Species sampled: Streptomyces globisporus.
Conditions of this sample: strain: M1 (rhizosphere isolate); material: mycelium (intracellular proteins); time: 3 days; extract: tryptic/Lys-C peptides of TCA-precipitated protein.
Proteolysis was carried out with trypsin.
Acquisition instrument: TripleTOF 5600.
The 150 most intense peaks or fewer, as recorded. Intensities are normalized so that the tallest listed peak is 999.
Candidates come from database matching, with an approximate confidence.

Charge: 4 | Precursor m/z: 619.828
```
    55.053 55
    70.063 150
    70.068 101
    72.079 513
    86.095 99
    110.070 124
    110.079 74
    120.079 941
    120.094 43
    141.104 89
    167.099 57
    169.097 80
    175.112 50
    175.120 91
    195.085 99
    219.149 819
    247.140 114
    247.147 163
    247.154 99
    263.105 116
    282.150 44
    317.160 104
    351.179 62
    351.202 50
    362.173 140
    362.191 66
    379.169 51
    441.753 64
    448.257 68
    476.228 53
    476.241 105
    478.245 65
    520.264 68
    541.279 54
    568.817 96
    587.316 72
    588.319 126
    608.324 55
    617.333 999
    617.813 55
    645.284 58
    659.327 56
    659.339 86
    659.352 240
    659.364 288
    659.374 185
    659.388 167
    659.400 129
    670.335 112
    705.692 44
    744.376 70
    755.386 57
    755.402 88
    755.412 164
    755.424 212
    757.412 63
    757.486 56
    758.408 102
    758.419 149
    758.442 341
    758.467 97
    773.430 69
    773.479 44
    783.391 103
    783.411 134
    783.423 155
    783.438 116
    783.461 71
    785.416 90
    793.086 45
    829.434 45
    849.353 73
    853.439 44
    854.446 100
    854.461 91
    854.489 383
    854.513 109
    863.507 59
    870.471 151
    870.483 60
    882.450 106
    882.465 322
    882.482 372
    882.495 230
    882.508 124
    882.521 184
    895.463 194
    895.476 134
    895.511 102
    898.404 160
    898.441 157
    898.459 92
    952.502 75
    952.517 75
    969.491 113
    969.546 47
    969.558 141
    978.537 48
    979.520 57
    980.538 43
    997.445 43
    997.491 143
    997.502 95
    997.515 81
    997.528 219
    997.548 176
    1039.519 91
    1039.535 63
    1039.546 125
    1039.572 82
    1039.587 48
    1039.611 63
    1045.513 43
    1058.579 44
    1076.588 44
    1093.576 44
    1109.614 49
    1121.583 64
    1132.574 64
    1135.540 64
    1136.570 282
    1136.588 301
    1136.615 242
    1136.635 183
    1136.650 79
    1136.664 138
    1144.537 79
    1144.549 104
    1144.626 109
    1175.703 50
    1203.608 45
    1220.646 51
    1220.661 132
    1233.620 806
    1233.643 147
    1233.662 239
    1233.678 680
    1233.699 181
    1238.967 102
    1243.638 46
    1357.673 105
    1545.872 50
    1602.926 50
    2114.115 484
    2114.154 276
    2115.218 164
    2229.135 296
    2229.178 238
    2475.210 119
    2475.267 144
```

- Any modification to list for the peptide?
  None.

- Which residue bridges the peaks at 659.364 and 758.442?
  The match is valine (V): gap 99.078, residue mass 99.068.

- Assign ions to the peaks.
  m/z 617.333: y12^2
m/z 120.079: F immonium
m/z 219.149: a2
m/z 72.079: V immonium
m/z 758.442: y7
m/z 1136.588: y11
m/z 659.364: y6
m/z 247.147: b2
m/z 70.063: P immonium
m/z 1233.643: y12
m/z 362.173: b3
m/z 895.476: y8
m/z 588.319: y5
m/z 1039.546: y10
m/z 110.070: H immonium
m/z 758.408: y15-NH3^2
m/z 86.095: L/I immonium
m/z 175.120: y1
m/z 952.517: y9
m/z 744.376: b22^3
m/z 448.257: y8^2
m/z 478.245: internal PSGHV
m/z 608.324: y12-H2O^2
m/z 476.228: internal PPSGH
m/z 1243.638: b12
m/z 793.086: y23^3

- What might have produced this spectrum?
  VFDPASGRNSLVPPSGHVAGVWAR, firm, 99%

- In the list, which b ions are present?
  b2, b3, b12 and b22.